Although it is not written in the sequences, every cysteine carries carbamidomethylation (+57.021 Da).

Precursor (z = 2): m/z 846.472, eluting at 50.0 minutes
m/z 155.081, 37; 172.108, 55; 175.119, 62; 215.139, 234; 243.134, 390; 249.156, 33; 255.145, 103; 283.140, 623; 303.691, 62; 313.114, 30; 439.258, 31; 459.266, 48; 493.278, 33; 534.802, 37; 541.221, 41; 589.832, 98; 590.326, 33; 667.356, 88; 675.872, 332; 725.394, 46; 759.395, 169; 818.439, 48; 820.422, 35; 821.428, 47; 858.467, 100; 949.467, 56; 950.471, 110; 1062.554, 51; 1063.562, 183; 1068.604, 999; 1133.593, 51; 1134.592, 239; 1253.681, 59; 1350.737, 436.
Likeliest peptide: ELVPGQPLVEAELAAR
Match probability: 0.90
Competing matches: none found
Calculated monoisotopic mass: 1690.9254 Da | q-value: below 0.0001 | Measured neutral mass: 1690.929 Da | Order not shown by the fragments: E1-L2, G5-Q6, P7-L8, E10-A15
Ion assignments:
m/z 155.081, 37 = internal PG; 172.108, 55 = none; 175.119, 62 = y1; 215.139, 234 = a2; 243.134, 390 = b2; 249.156, 33 = none; 255.145, 103 = none; 283.140, 623 = internal PGQ; 303.691, 62 = none; 313.114, 30 = none; 439.258, 31 = b4; 459.266, 48 = none; 493.278, 33 = internal PGQPL; 534.802, 37 = y10++; 541.221, 41 = none; 589.832, 98 = y11-H2O++; 590.326, 33 = y11-NH3++; 667.356, 88 = y13-NH3++; 675.872, 332 = y13++; 725.394, 46 = none; 759.395, 169 = y7; 818.439, 48 = none; 820.422, 35 = none; 821.428, 47 = none; 858.467, 100 = y8; 949.467, 56 = none; 950.471, 110 = none; 1062.554, 51 = none; 1063.562, 183 = none; 1068.604, 999 = y10; 1133.593, 51 = none; 1134.592, 239 = none; 1253.681, 59 = y12; 1350.737, 436 = y13.
Another precursor seems to contribute: GGSENLALEFVDQGVR (2+), giving 459.266: y4, 949.467: y8, 1062.554: y9, 1133.593: y10

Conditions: The biological material was derived from Amycolatopsis mediterranei S699. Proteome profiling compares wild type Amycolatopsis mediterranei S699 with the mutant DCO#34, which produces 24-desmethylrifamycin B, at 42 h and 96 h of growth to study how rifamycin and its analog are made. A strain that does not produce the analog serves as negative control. Experimental condition: material: cells. Protease used: trypsin. The data come from Q Exactive.